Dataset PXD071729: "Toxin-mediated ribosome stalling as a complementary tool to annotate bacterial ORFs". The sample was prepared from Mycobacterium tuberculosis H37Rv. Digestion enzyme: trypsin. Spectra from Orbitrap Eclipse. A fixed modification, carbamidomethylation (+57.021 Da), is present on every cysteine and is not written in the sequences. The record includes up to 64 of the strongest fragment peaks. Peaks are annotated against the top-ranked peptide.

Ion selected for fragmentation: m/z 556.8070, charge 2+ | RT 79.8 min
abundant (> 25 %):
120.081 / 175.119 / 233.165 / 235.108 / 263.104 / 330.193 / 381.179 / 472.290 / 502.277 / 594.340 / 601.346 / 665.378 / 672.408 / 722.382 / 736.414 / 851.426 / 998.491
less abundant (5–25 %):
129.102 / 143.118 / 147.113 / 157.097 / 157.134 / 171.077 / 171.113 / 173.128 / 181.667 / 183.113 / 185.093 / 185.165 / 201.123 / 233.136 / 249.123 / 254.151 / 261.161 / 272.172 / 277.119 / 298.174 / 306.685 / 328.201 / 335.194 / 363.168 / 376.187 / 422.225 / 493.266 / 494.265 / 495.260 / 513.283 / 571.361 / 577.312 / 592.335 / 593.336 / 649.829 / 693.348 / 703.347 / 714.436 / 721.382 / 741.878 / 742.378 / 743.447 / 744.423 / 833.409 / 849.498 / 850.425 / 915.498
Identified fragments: 175.119 is y1 +R, 502.277 is y4 +NNV, 601.346 is y5 +V, 714.436 is y6 +L, 381.179 is b4-H2O, 494.265 is b5-H2O, 593.336 is b6-H2O, 183.113 is a2
Candidates:
1) [Gln->pyro-Glu]-QVSTLVNNVR	good, 90%
Mods: cyclisation to pyroglutamate on the N-terminus
Error: +0.8 ppm
Source protein: Abasic site processing protein (Rv3226c, O05872)
Location: 223-232
Protein's organism: Mycobacterium tuberculosis
Precursor neutral mass: 1111.599 Da
Order taken from the database: Q1-T4, N7-V9